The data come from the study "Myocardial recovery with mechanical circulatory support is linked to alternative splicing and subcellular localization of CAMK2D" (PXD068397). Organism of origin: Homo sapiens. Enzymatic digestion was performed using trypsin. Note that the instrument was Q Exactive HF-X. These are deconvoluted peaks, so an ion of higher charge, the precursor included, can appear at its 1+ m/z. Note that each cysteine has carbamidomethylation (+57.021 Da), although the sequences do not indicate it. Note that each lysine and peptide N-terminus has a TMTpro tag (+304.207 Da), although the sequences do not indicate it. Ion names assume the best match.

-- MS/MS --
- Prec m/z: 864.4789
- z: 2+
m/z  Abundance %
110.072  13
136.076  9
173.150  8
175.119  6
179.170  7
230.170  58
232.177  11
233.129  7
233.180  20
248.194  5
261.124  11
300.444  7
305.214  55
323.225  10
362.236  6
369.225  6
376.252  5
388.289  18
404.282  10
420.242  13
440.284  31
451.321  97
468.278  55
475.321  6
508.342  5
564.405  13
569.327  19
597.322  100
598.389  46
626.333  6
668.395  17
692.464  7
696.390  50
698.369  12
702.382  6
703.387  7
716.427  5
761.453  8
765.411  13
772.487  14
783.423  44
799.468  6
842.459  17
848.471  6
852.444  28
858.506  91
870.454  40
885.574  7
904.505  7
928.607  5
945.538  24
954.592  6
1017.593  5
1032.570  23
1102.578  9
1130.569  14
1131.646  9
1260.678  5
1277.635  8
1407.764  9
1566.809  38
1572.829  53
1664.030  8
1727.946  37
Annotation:
451.321 y_1 +K
598.389 y_2 +F
761.453 y_3 +Y
858.506 y_4 +P
945.538 y_5 +S
1032.570 y_6 +S
1131.646 y_7 +V
1260.678 y_8 +E
468.278 b_1 +Y
597.322 b_2 +E
696.390 b_3 +V
783.423 b_4 +S
870.454 b_5 +S
1130.569 b_7 +PY
1277.635 b_8 +F
765.411 b_4-H2O
852.444 b_5-H2O
440.284 a_1
569.327 a_2
668.395 a_3
842.459 a_5
1102.578 a_7
1727.946 p
233.129 int PY-CO
261.124 int PY
136.076 imm(Y)
305.214 intact tag
Peptide call: YEVSSPYFK, secure
Modified residues: only the fixed ones; Share of listed intensity explained: 67%; Protein: Cadherin-13 (CDH13, P55290); Organism: Homo sapiens; Precursor neutral mass: 1726.943 Da; Order not shown by the fragments: none